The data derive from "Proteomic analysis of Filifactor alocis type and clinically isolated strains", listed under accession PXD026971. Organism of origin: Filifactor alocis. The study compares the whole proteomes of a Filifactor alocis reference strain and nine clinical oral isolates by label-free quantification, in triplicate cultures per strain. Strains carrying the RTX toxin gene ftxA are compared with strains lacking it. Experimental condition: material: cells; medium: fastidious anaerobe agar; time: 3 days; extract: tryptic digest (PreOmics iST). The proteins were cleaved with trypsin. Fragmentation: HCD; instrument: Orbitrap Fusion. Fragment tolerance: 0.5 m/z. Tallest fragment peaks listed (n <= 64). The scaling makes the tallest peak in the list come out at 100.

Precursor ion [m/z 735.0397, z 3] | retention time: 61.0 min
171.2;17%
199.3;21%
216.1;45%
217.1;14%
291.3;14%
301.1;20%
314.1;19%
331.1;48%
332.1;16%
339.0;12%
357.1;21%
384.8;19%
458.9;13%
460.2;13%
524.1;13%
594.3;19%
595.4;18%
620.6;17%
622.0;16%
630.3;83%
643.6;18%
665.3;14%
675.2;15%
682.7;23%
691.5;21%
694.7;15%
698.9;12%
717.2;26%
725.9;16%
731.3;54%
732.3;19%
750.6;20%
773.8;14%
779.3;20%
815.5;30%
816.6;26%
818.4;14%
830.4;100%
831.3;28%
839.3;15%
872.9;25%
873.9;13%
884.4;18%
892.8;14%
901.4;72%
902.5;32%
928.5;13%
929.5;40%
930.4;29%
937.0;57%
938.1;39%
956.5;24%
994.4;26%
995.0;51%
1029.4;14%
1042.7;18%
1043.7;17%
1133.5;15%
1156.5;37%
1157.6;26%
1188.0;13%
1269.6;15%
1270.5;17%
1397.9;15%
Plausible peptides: {"TNDAGDTMQLNLVVTPNKGSK": 0.99}
PTMs: none
Calculated monoisotopic mass: 2202.0950 Da
Intensity explained: 53%
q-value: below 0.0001
Source protein: Copper amine oxidase domain protein (HMPREF0389_01546, D6GTV7)
Protein positions: 343-363
Protein's organism: Filifactor alocis
Order not fixed by the main ion series: T1-N2, N11-L12, P16-K18, G19-K21
Peak annotations: 216.1 [b2] | 291.3 [y3] | 314.1 [b3-NH3] | 331.1 [b3] | 524.1 [b10²⁺] | 630.3 [y6] | 675.2 [b7] | 731.3 [y7] | 732.3 [y7 iso1] | 815.5 [y15²⁺] | 830.4 [y8] | 831.3 [y8 iso1] | 872.9 [y16²⁺] | 901.4 [y17²⁺] | 929.5 [y9] | 930.4 [y9 iso1] | 937.0 [y18²⁺] | 994.4 [y19²⁺] | 1029.4 [b10-H2O or b20²⁺] | 1042.7 [y10 or y20-H2O²⁺] | 1156.5 [y11] | 1157.6 [y11 iso1] | 1269.6 [y12] | 1397.9 [y13]